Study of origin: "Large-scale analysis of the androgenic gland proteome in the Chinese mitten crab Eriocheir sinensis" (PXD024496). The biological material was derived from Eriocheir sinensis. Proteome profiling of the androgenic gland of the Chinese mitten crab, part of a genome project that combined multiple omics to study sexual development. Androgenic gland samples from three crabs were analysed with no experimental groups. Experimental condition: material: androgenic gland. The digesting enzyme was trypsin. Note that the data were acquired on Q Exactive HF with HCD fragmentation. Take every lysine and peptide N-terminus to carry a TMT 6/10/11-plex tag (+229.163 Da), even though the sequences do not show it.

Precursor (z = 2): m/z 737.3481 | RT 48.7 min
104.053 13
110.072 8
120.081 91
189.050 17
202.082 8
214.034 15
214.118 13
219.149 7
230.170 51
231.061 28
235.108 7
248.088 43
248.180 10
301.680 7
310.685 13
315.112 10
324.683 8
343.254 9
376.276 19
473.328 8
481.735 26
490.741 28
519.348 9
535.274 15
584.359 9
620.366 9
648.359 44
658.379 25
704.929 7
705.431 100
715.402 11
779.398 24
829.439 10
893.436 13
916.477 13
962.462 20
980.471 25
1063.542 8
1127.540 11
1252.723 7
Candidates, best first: {"AM[Oxidation]SIMNSFVND": 0.99}
PTMs: oxidation on M2; Bonds covered: 7 of 10; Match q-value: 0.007; Observed mass: 1472.682 Da; Cleavage: one end was not made by the enzyme; Residues whose order the peaks leave open: A1-S3, N10-D11
Fragment matches: 104.053 imm. M, 120.081 imm. F, 202.082 internal-NS, 214.118 internal-VN, 230.170 intact tag, 231.061 y2-NH3, 235.108 internal-SF, 248.088 y2, 535.274 b3, 584.359 b4-CH4SO, 620.366 a4, 648.359 b4, 715.402 b5-CH4SO, 779.398 b5, 829.439 b6-CH4SO, 893.436 b6, 916.477 b7-CH4SO, 962.462 b7-H2O, 980.471 b7, 1063.542 b8-CH4SO, 1127.540 b8